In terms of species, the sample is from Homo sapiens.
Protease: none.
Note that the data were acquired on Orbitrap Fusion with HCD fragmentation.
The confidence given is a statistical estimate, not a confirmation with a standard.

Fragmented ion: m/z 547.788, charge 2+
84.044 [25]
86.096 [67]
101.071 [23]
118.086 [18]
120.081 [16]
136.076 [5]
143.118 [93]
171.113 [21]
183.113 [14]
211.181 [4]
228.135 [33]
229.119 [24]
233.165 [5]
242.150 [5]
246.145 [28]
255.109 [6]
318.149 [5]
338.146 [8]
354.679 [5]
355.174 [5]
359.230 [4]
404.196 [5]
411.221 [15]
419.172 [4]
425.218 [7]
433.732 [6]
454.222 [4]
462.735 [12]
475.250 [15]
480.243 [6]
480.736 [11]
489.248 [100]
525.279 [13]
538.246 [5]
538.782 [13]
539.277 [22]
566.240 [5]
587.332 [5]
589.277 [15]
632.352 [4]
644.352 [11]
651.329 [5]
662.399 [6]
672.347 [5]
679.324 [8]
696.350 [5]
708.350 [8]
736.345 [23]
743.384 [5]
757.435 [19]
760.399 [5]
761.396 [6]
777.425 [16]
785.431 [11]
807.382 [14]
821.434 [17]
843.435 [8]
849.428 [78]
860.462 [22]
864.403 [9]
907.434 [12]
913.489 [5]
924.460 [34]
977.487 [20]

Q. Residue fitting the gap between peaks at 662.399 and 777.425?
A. The residue matching the gap of 115.026 is aspartate (D), residue mass 115.027.

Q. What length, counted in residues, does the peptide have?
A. Residue count: 9.

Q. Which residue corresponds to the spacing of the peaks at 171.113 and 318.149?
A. The residue matching the gap of 147.036 is methionine (M) with oxidation, residue mass 147.035.

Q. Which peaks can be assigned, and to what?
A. y1 +V at 118.086, y2 +Q at 246.145, y3 +L at 359.230, y5 +RF at 662.399, y6 +D at 777.425, y7 +M[Oxidation] at 924.460, y7 2+ at 462.735, b2 +GI at 171.113, b3 +M[Oxidation] at 318.149, b5 +DR at 589.277, b6 +F at 736.345, b7 +L at 849.428, b7 2+ at 425.218, b8 +Q at 977.487, b8 2+ at 489.248, y2-H2O at 228.135, y2-NH3 at 229.119, y6-NH3 at 760.399, y7-CH4SO at 860.462, y7-NH3 at 907.434, y7-NH3 2+ at 454.222, b5-CH4SO at 525.279, b6-CH4SO at 672.347, b7-CH4SO at 785.431, b8-CH4SO at 913.489, b8-H2O 2+ at 480.243, b8-NH3 2+ at 480.736, a2 at 143.118, a6 at 708.350, a7 at 821.434, precursor-H2O 2+ at 538.782, precursor-NH3 2+ at 539.277, internal LQ at 242.150, internal M[Oxidation]DR at 419.172, internal M[Oxidation]DRF at 566.240, Imm-Q-NH3 at 84.044, Imm-L/I at 86.096, Imm-Q at 101.071, Imm-F at 120.081

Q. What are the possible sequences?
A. {"GIM[Oxidation]DRFLQV": 0.99}

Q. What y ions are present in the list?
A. y1, y2, y3, y5, y6 and y7.